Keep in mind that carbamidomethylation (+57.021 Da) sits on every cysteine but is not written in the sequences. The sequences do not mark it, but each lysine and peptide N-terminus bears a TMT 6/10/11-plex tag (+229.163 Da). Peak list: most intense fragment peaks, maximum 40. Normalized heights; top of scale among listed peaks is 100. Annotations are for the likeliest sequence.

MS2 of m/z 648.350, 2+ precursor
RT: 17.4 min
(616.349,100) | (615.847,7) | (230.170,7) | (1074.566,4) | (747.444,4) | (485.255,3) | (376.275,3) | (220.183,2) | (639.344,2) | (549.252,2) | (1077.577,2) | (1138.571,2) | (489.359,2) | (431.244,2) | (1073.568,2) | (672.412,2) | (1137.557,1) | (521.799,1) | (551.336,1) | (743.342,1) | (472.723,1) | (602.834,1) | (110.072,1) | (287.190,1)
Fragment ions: y1 376.275; y2 489.359; y4 747.444; b1 287.190; b3 549.252; b3-CH4SO 485.255; b5-CH4SO 743.342; precursor-CH4SO 2+ 616.349; precursor-H2O 2+ 639.344; tag ion 230.170
Top candidate: GM(ox)DEELK
Chance of being right: 90%
Other possibilities: n/a
Formula: C49[13C]8H96N10[15N]2O19S | Calculated monoisotopic mass: 1294.6844 Da | Share of listed intensity explained: 81% | Backbone bonds with an ion: 4 of 6 | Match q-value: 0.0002 | Neutral mass: 1294.685 Da | Stretches of unproven order: M2-D3

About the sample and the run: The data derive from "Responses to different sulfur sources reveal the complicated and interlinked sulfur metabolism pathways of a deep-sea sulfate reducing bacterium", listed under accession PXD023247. Taxon: Oceanidesulfovibrio marinus. The proteins were cleaved with trypsin. Spectra were recorded on Q Exactive Plus using HCD fragmentation.